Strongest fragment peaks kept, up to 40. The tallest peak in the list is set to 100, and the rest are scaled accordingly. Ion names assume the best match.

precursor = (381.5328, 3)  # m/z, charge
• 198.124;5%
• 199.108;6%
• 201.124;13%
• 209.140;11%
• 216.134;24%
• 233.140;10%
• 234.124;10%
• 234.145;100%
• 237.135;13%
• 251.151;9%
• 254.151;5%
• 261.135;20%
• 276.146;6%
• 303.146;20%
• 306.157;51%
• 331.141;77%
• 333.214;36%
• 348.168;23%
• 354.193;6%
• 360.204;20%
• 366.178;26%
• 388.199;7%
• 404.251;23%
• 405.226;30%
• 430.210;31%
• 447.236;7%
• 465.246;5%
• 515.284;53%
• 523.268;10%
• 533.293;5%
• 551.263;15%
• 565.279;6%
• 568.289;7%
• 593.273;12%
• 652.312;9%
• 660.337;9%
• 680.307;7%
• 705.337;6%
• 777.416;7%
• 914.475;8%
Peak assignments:
- y2, 234.145
- y3, 333.214
- y4, 404.251
- y5, 533.293
- b3, 348.168
- b4, 447.236
- y2-H2O, 216.134
- y5-H2O, 515.284
- y7-H2O, 777.416
- y8-H2O, 914.475
- b3-NH3, 331.141
- b4-NH3, 430.210
- b5-NH3, 593.273
- internal-HV-CO, 209.140
- internal-HV, 237.135
- internal-IH, 251.151
Assignment: N(-nh3)IHVYEAVSK (fair)

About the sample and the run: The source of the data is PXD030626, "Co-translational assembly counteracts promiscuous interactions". Sample origin: Saccharomyces cerevisiae. Sample details: material: affinity pull-down eluate. Proteolysis was carried out with trypsin. Which instrument? Orbitrap Fusion Lumos. The peak lists were processed by MaxQuant, which moves fragments of known charge to their 1+ m/z.